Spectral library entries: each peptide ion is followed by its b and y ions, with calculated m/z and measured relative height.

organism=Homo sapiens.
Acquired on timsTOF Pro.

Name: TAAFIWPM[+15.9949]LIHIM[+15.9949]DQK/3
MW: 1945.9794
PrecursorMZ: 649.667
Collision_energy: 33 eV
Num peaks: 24
244.13 318 b3
275.17 498 y2
390.20 199 y3
391.20 498 b4
394.19 211 y6++
504.28 267 b5
507.28 350 y8++
537.23 370 y4
580.79 581 y9++
629.32 999 y10++
650.32 382 y5
690.36 255 b6
722.36 175 y11++
778.90 207 y12++
779.40 231 b13++
787.38 255 y6
787.41 211 b7
852.44 243 y13++
900.46 147 y7
923.47 247 y15++
1013.54 243 y8
1160.58 131 y9
1257.63 40 y10
1443.71 219 y11

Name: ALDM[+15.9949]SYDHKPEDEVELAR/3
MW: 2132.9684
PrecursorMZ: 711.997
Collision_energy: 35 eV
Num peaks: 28
300.16 720 b3
359.24 298 y3
447.19 71 b4
475.19 441 b8++
488.28 629 y4
529.26 584 y9++
534.22 188 b5
587.35 824 y5
593.31 804 y10++
652.28 422 b11++
661.84 999 y11++
697.29 409 b6
709.80 318 b12++
716.39 564 y6
719.35 331 y12++
800.88 324 y13++
812.31 292 b7
831.42 65 y7
844.40 506 y14++
917.92 260 y15++
944.92 221 b16++
949.37 266 b8
960.46 272 y8
975.43 986 y16++
1031.97 331 y17++
1057.52 804 y9
1077.47 162 b9
1185.61 428 y10

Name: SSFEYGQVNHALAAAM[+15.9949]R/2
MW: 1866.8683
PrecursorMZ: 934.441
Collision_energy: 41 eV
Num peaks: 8
393.19 274 y3
451.18 856 b4
671.27 461 b6
719.39 999 y7
856.45 329 y8
970.49 121 y9
1069.56 692 y10
1220.53 428 b11

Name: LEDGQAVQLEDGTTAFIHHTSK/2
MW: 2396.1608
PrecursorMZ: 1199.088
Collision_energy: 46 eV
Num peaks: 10
543.24 451 b5
609.31 221 y5
614.28 203 b6
713.35 416 b7
722.39 424 y6
841.41 424 b8
869.46 106 y7
1083.53 416 b10
1198.56 433 b11
1199.62 999 y11

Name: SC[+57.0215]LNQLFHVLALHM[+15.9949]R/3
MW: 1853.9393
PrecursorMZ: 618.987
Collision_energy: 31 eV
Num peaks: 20
248.07 692 b2
428.25 605 y7++
459.21 720 y3
475.20 202 b4
550.27 269 b9++
570.31 346 y9++
572.30 346 y4
626.85 605 y10++
643.33 471 y5
690.88 375 y11++
698.87 528 b12++
716.34 643 b6
747.90 672 y12++
756.42 423 y6
804.45 999 y13++
855.49 221 y7
863.41 519 b7
992.55 259 y8
1000.47 500 b8
1252.70 259 y10

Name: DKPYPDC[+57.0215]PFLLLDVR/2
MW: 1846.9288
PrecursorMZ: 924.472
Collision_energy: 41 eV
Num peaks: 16
274.19 999 y2
341.18 178 b3
389.21 211 y3
502.30 351 y4
504.25 437 b4
601.30 226 b5
615.38 230 y5
716.33 327 b6
728.47 259 y6
876.36 360 b7
972.59 120 y8
1120.48 53 b9
1132.62 101 y9
1344.70 279 y11
1346.64 303 b11
1574.76 240 b13

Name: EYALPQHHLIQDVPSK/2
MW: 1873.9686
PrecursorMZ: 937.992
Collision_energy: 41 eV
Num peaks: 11
331.20 863 y3
364.15 999 b3
430.27 885 y4
477.23 613 b4
673.35 114 y6
786.44 590 y7
839.40 840 b7
899.52 261 y8
976.46 579 b8
1036.58 783 y9
1398.75 284 y12

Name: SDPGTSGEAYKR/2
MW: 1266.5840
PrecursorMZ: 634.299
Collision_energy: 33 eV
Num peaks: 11
303.21 700 y2
458.19 618 b5
466.28 669 y3
537.31 227 y4
666.36 463 y5
723.38 999 y6
810.41 700 y7
911.46 113 y8
968.48 937 y9
1065.53 721 y10
1093.48 474 b11